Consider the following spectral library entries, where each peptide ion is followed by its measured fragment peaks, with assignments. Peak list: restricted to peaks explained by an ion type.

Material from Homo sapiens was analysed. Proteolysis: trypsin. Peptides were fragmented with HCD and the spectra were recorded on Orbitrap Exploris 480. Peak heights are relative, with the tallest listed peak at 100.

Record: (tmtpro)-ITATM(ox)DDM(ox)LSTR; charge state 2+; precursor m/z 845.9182
1) 112.087 [16] immonium R-NH3
2) 158.093 [16] y1-NH3+
3) 175.119 [76] y1+
4) 259.140 [26] y2-NH3+
5) 276.166 [10] y2+
6) 305.214 [63] tag ion
7) 346.172 [15] y3-NH3+
8) 390.304 [59] a1+
9) 418.298 [87] b1+
10) 476.282 [19] y4+
11) 519.346 [25] b2+
12) 559.319 [100] y5-CH4SO+
13) 590.382 [20] b3+
14) 623.319 [18] y5+
15) 674.347 [73] y6-CH4SO+
16) 691.432 [21] b4+
17) 738.344 [12] y6+
18) 789.374 [14] y7-CH4SO+
19) 813.917 [30] p-CH4SO++
20) 889.492 [11] b6-CH4SO+
21) 1004.525 [18] b7-CH4SO+
22) 1209.538 [10] y11-CH4SO+
Probability: 0.99

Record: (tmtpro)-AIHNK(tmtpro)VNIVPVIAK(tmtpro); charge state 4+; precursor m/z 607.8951
1) 110.071 [64] immonium H
2) 305.214 [100] tag ion
3) 313.701 [29] b3++
4) 370.722 [35] b4++
5) 376.252 [34] b1+
6) 391.585 [57] b5+++
7) 424.607 [27] b6+++
8) 451.320 [77] y1+
9) 462.622 [81] b7+++
10) 489.335 [56] b2+
11) 500.317 [12] b8+++
12) 505.330 [15] y2-NH3+
13) 522.357 [55] y2+
14) 586.873 [8] b5++
15) 626.394 [12] b3+
16) 635.441 [42] y3+
17) 646.421 [10] NK(tmtpro)V internal
18) 693.429 [21] b7++
19) 734.510 [8] y4+
20) 831.562 [43] y5+
Probability: 0.99

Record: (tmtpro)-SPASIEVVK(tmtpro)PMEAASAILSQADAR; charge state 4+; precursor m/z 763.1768
1) 158.093 [22] y1-NH3+
2) 175.119 [52] y1+
3) 246.156 [87] y2+
4) 305.215 [95] tag ion
5) 358.144 [24] PME internal
6) 392.247 [46] b1+
7) 429.180 [20] PMEA internal
8) 461.306 [33] a2+
9) 560.337 [51] b3+
10) 629.359 [40] b4-H2O+
11) 647.315 [24] y6+
12) 647.368 [100] b4+
13) 760.395 [37] y7+
14) 760.469 [80] b9++
15) 873.478 [20] y8+
16) 889.496 [51] b6+
17) 944.516 [19] y9+
18) 988.566 [20] b7+
19) 1031.547 [23] y10+
20) 1530.767 [31] y15+
Probability: 0.99